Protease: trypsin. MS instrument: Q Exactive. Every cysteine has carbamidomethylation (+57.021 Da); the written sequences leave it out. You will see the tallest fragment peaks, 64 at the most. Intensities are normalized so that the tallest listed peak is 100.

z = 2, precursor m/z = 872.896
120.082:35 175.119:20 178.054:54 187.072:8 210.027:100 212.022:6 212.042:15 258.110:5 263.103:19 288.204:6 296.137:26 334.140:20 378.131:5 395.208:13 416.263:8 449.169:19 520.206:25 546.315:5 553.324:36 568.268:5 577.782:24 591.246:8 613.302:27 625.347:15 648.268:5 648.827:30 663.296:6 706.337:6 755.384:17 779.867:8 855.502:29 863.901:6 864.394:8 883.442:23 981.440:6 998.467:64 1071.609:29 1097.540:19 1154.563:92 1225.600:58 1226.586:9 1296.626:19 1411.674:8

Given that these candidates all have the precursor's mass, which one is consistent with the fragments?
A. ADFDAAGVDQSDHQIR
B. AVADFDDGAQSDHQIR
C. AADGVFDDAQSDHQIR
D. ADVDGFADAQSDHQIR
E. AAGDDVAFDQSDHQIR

ADFDAAGVDQSDHQIR, choice A.

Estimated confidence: confident, 99%
Peak assignments:
* 175.119 = y1
* 288.204 = y2
* 416.263 = y3
* 553.324 = y4
* 755.384 = y6
* 883.442 = y7
* 998.467 = y8
* 1097.540 = y9
* 1154.563 = y10
* 577.782 = y10^2+
* 1225.600 = y11
* 613.302 = y11^2+
* 1296.626 = y12
* 648.827 = y12^2+
* 1411.674 = y13
* 706.337 = y13^2+
* 779.867 = y14^2+
* 187.072 = b2
* 334.140 = b3
* 449.169 = b4
* 520.206 = b5
* 591.246 = b6
* 648.268 = b7
* 981.440 = y8-NH3
* 863.901 = precursor-H2O^2+
* 864.394 = precursor-NH3^2+
* 258.110 = int. DAA
* 263.103 = int. DF
* 378.131 = int. DFD
* 120.082 = F immonium